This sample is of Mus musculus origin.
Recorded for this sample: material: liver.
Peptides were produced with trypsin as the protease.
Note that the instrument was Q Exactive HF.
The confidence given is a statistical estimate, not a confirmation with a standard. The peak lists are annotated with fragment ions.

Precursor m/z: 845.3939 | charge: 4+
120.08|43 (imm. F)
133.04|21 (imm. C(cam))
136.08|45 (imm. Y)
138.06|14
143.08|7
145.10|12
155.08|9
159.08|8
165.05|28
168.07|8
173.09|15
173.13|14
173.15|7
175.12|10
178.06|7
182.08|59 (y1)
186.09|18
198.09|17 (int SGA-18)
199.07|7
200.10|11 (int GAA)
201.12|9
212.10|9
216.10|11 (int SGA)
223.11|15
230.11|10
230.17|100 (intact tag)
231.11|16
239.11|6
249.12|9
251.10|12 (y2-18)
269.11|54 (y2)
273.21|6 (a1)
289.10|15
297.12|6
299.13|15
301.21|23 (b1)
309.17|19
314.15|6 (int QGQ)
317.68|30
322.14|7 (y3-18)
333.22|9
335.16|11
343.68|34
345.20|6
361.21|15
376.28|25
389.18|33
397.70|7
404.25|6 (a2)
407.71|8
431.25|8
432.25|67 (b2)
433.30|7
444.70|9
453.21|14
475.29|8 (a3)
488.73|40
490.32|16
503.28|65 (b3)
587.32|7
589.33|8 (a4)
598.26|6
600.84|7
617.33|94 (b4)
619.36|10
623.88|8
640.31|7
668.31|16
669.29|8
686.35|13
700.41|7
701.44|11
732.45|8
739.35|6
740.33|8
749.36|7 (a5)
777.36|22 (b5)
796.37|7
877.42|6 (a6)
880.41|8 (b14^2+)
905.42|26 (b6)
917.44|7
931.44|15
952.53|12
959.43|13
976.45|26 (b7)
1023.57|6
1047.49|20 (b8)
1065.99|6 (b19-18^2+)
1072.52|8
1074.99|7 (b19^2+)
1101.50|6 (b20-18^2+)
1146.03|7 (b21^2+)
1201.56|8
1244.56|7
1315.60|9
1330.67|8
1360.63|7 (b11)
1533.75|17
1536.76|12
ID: [TMT6plex]-AMANC[Carbamidomethyl]QAAQGQYVHTGSSGAAATQSLFTASY - secure
Modifications: a TMT 6/10/11-plex tag on the N-terminus and carbamidomethylation on C5
Formula: C140[13C]4H221N40[15N]O49S2
Monoisotopic mass: 3377.5608 Da
Error: -4.2 ppm
Matched intensity: 50%
Source protein: Fructose-bisphosphate aldolase B (Aldob, Q91Y97)
Location: 332-362
Taxon: Mus musculus